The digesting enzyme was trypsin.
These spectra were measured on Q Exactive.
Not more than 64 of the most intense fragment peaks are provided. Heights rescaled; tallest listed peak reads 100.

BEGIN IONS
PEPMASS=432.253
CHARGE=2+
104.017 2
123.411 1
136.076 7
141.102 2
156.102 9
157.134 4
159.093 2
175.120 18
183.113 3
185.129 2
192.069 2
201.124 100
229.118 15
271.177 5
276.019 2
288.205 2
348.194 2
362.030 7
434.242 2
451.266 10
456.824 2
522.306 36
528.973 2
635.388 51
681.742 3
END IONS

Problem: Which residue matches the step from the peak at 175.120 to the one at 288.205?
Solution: gap=113.085; residue=leucine or isoleucine (L/I); residue mass=113.084

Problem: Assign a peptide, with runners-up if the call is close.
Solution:
- DILAYLR - 0.99

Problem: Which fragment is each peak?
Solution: {"175.120": "y1", "288.205": "y2", "451.266": "y3", "522.306": "y4", "635.388": "y5", "229.118": "b2", "271.177": "y2-NH3", "434.242": "y3-NH3", "201.124": "a2", "157.134": "int(LA-CO)", "185.129": "int(LA)", "348.194": "int(LAY)", "136.076": "imm Y"}